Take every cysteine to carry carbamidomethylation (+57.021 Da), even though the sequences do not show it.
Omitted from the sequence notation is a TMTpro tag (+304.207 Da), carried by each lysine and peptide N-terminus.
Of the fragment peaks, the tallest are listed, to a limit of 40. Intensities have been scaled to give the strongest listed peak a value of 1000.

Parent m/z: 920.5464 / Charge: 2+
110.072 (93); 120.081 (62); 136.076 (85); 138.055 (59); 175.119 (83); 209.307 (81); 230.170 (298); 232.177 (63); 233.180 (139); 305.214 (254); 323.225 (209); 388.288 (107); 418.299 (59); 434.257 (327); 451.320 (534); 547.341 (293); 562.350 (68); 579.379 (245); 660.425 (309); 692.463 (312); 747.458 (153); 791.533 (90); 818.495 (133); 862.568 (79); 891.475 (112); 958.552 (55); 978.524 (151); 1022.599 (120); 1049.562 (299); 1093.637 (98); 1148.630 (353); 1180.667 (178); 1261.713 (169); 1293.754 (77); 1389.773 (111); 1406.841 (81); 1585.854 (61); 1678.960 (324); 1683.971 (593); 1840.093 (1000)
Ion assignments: 1840.093 -> precursor | 451.320 -> y1 | 1148.630 -> b8 | 434.257 -> b1 | 692.463 -> y3 | 660.425 -> b3 | 1049.562 -> b7 | 547.341 -> b2 | 305.214 -> tag ion | 579.379 -> y2 | 1180.667 -> y8 | 1261.713 -> b9 | 747.458 -> b4 | 978.524 -> b6 | 818.495 -> b5 | 1022.599 -> y6 | 1389.773 -> b10 | 1093.637 -> y7 | 791.533 -> y4 | 1406.841 -> y10 | 862.568 -> y5 | 1293.754 -> y9 | 562.350 -> y2-NH3
First choice: ELLSACAVLQK 0.99
Mods: only the fixed ones
Chemical formula: C69[13C]14H144N16[15N]4O23S
Error: -0.1 ppm
Share of listed intensity explained: 69%
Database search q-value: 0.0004
Protein: KN motif and ankyrin repeat domain-containing protein 2 (KANK2, A0A9F5N3A5)
Protein positions: 681-691
Neutral mass: 1839.078 Da
Stretches of unproven order: none

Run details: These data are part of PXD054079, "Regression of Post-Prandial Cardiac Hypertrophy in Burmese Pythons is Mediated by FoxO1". The sample under study is from Python bivittatus. Experimental condition: material: heart ventricle tissue; mixed: pooled feeding timepoints (TMT multiplex). Peptides were produced with trypsin as the protease. Analysis was carried out on Q Exactive HF-X. Fragment m/z values are singly charged equivalents where a charge could be assigned, and as recorded otherwise.